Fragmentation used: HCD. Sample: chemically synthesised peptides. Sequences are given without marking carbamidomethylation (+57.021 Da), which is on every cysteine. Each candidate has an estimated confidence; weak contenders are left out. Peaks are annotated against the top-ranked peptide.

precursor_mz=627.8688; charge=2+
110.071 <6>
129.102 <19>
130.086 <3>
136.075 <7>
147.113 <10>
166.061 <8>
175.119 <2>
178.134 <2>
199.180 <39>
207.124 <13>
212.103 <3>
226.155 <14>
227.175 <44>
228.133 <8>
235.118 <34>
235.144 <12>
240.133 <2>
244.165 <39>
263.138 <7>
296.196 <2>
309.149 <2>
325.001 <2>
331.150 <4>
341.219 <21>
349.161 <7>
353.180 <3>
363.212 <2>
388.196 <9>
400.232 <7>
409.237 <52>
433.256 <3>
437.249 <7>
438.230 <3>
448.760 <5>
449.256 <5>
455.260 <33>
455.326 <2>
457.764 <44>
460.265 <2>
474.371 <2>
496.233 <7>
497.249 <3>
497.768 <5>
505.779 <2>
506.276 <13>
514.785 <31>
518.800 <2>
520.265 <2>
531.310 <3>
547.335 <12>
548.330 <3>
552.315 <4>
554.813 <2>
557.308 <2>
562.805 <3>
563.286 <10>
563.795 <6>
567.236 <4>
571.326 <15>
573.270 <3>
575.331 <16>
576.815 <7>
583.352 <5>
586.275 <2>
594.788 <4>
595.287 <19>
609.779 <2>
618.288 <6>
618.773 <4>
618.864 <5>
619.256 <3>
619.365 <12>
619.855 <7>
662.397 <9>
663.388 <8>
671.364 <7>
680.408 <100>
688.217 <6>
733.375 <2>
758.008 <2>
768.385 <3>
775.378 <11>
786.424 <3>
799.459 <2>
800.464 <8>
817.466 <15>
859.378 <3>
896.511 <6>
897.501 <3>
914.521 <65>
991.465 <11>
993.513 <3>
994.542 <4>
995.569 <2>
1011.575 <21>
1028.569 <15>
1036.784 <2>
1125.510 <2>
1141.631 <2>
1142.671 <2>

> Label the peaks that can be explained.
{"y1 +K": 147.11, "y2 +P": 244.17, "y4 +PN": 455.26, "y5 +K": 583.35, "y6 +P": 680.41, "y7 +H": 817.47, "y7^2+": 409.24, "y8 +P": 914.52, "y8^2+": 457.76, "y9 +N": 1028.57, "y9^2+": 514.79, "y10^2+ +L": 571.33, "b2 +LL": 227.18, "b3 +N": 341.22, "b5 +PH": 575.33, "b9": 1011.58, "b10^2+ +P": 554.81, "y1-18": 129.10, "y1-17": 130.09, "y2-18": 226.16, "y4-18": 437.25, "y4-17": 438.23, "y6-17": 663.39, "y8-17": 897.50, "y8-17^2+": 449.26, "y9-17^2+": 506.28, "b9-17": 994.54, "a2": 199.18, "a5": 547.34, "parent-18^2+": 618.86, "PH-28 internal": 207.12, "NP internal": 212.10, "LN internal": 228.13, "PH internal": 235.12, "NPH internal": 349.16, "HPK internal": 363.21, "PHPK internal": 460.27, "PHPKPN internal": 671.36, "imm. H": 110.07}

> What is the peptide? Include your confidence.
LLNPHPKPNPK (prob. 0.99)

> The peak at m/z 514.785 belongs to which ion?
The ion y9^2+ gives the peak at m/z 514.785; it corresponds to the last 9 residues (NPHPKPNPK), charge 2+.